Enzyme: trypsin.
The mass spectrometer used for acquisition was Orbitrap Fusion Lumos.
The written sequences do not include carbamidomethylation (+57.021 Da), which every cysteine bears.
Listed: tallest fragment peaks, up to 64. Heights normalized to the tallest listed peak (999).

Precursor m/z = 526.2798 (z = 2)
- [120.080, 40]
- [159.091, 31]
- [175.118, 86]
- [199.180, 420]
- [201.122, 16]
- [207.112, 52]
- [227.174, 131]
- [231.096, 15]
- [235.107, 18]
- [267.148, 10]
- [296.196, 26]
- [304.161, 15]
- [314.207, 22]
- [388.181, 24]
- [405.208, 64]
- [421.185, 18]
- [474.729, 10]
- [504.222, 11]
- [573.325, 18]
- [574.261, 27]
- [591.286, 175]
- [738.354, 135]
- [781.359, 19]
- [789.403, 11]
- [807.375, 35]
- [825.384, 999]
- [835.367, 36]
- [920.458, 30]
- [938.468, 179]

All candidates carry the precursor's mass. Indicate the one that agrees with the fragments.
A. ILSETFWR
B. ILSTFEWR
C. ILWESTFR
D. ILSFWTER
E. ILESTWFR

ILSFWTER (D).

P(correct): 99%
Identified fragments:
175.118	y(1)
304.161	y(2)
405.208	y(3)
591.286	y(4)
738.354	y(5)
825.384	y(6)
938.468	y(7)
227.174	b(2)
314.207	b(3)
388.181	y(3)-17
574.261	y(4)-17
807.375	y(6)-18
920.458	y(7)-18
296.196	b(3)-18
199.180	a(2)
201.122	internal-LS
207.112	internal-SF-28
231.096	internal-TE
235.107	internal-SF
421.185	internal-SFW
120.080	F immonium
159.091	W immonium